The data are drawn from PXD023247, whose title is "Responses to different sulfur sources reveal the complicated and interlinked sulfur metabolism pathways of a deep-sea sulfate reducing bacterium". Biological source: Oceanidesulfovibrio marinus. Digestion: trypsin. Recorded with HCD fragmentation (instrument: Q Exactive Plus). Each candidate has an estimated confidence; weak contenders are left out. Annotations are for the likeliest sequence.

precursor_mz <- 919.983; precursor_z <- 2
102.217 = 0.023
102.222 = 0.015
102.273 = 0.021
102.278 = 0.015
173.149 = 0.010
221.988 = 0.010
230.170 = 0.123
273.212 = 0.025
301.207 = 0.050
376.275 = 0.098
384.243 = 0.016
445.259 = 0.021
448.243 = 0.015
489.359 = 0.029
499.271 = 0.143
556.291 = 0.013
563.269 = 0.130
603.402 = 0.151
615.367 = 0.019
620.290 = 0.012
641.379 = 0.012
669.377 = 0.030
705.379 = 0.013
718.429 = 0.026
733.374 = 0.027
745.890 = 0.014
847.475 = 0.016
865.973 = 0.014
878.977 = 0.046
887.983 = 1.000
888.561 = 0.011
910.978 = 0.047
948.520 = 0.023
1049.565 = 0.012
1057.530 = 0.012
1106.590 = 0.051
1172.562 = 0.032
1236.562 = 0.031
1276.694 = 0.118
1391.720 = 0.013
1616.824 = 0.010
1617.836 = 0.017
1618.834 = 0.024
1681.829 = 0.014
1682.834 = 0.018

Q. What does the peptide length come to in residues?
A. 13 amino acid residues.

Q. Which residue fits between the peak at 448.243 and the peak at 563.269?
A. The gap amounts to 115.026; the matching residue is asparagine (N) with deamidation at residue mass 115.027.

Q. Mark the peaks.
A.
ion	m/z
intact tag	230.170
a1	273.212
b1	301.207
y1	376.275
b2-64	384.243
b2	448.243
y2	489.359
b3-64	499.271
b4-64	556.291
b3	563.269
y3	603.402
b4	620.290
b5-64	669.377
a5	705.379
y4	718.429
b5	733.374
y5	847.475
precursor-64^2	887.983
precursor-18^2	910.978
y6	948.520
y7	1049.565
b9-64	1057.530
y8	1106.590
b10-64	1172.562
b10	1236.562
y10	1276.694
y11	1391.720

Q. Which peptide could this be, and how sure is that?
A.
1) (tmt)-AM(ox)N(deam)GIGTTEDNLK(tmt), 99%